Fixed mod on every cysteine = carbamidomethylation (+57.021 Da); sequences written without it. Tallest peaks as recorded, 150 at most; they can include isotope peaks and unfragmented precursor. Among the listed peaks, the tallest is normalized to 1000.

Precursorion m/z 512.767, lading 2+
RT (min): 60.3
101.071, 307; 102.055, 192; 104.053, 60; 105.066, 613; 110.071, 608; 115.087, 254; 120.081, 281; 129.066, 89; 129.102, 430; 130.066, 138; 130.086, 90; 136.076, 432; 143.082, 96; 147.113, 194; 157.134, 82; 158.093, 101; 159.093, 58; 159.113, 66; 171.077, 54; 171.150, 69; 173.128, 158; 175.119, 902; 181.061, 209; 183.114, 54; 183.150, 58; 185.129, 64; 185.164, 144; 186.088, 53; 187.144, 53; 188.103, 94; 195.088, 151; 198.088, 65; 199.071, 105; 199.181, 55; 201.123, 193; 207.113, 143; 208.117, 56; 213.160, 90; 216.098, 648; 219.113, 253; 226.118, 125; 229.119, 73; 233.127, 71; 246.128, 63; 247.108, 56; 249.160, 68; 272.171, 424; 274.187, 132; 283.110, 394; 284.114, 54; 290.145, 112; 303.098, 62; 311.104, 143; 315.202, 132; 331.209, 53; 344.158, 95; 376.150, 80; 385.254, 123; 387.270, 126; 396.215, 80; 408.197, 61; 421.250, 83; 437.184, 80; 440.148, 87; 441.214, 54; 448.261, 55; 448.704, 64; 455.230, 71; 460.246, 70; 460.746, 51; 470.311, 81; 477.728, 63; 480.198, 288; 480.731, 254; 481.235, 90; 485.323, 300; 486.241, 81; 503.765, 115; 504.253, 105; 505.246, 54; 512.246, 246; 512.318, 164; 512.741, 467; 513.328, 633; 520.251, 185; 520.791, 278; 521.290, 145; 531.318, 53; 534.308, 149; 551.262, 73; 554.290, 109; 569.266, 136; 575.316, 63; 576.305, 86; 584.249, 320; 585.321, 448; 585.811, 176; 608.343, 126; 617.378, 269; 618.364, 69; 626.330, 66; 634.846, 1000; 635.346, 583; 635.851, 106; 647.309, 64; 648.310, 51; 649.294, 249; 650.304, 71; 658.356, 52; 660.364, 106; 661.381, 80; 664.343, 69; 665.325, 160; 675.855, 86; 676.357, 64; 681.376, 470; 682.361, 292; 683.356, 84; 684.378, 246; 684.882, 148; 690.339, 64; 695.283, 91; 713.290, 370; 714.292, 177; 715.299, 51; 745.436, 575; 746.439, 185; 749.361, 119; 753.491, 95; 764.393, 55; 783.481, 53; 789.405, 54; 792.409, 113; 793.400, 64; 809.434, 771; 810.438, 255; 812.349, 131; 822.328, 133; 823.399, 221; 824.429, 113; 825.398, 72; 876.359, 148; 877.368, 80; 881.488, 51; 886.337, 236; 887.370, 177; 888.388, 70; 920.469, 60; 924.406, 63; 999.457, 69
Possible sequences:
#1 SQQFM[+15.9949]LVR, probability 99%
Modified residues: oxidation on M5 | Monoisotopic mass: 1023.5172 Da | Intensity explained: 24% | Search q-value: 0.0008 | Residues the ladder does not order: S1-Q2
Annotated peaks: 101.071 (immonium Q), 104.053 (immonium M), 120.081 (immonium F), 158.093 (y1-NH3), 175.119 (y1), 188.103 (a2), 198.088 (b2-H2O), 199.071 (b2-NH3), 216.098 (b2), 274.187 (y2), 344.158 (b3), 387.270 (y3), 408.197 (internal FM[+15.9949]L), 470.311 (y4-CH4SO), 503.765 (parent-H2O 2+), 504.253 (parent-NH3 2+), 534.308 (y4), 617.378 (y5-CH4SO), 664.343 (y5-NH3), 681.376 (y5), 745.436 (y6-CH4SO), 746.439 (y6-CH4SO isotope), 792.409 (y6-NH3), 809.434 (y6), 810.438 (y6 isotope), 920.469 (y7-NH3)
Looks chimeric with: M[+15.9949]YEFM[+15.9949]DR [z=2] - 290.145 (y2), 311.104 (b2), 437.184 (y3), 440.148 (b3), 584.249 (y4), 713.290 (y5), 876.359 (y6)

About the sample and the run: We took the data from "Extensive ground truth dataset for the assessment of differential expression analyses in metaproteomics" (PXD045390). The protease here was trypsin. Instrument: Orbitrap Exploris 480; fragmentation: HCD.